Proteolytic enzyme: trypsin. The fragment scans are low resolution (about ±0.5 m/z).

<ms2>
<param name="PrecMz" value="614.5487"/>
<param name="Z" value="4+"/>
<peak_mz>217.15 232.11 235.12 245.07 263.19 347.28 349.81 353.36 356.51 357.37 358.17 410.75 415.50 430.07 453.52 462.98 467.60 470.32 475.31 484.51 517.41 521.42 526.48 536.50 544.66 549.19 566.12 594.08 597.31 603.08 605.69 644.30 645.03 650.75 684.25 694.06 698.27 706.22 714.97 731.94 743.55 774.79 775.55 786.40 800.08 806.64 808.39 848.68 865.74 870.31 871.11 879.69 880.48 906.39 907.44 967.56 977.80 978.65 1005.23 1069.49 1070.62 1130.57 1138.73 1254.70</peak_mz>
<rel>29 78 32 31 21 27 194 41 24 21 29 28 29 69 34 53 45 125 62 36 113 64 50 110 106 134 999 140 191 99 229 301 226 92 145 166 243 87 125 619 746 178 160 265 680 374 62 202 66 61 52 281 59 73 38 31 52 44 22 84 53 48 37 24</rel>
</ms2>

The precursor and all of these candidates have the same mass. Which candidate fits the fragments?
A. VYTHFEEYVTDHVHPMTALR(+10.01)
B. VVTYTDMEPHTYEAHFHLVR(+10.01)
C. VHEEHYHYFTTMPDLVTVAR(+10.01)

VYTHFEEYVTDHVHPMTALR(+10.01), candidate A. A count of matched b and y ions gives 22 for A, 3 for B and 2 for C.

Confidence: 99%
Peak identities: y(4) 470.32, y(6)²⁺ 349.81, y(9)²⁺ 536.50, y(10)²⁺ 594.08, y(11)²⁺ 644.30, y(12)²⁺ 694.06, y(13)³⁺ 517.41, y(18)³⁺ 731.94, y(19)³⁺ 786.40, b(2) 263.19, b(7) 906.39, b(8) 1069.49, b(14)²⁺ 879.69, b(2)-H2O 245.07, a(2) 235.12, y(6) or y(17)³⁺ 698.27, b(7) iso1 907.44, b(8) iso1 1070.62